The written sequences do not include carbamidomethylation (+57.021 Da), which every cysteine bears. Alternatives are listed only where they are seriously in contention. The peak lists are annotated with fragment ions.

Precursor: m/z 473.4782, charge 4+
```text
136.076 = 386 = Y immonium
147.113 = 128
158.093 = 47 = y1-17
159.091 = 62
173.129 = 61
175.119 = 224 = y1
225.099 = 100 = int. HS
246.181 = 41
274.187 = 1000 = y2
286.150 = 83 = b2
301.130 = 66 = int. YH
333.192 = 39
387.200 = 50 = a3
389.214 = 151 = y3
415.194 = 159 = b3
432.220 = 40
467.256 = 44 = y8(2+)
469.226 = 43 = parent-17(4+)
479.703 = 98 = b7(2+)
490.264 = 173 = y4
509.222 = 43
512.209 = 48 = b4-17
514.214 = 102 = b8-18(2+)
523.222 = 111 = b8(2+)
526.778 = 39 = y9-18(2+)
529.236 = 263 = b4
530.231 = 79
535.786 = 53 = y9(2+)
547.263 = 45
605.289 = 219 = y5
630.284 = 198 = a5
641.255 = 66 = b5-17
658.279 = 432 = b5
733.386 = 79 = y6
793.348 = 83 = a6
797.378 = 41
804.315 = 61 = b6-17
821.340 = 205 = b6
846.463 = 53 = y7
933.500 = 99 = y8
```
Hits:
* REENEYHSLKDTDVR | 99%
Chemical formula: C78H123N25O30
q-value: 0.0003

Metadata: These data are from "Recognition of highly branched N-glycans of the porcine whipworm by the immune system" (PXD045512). The sample comes from Trichuris suis. Proteolysis was carried out with trypsin. Which instrument? Q Exactive.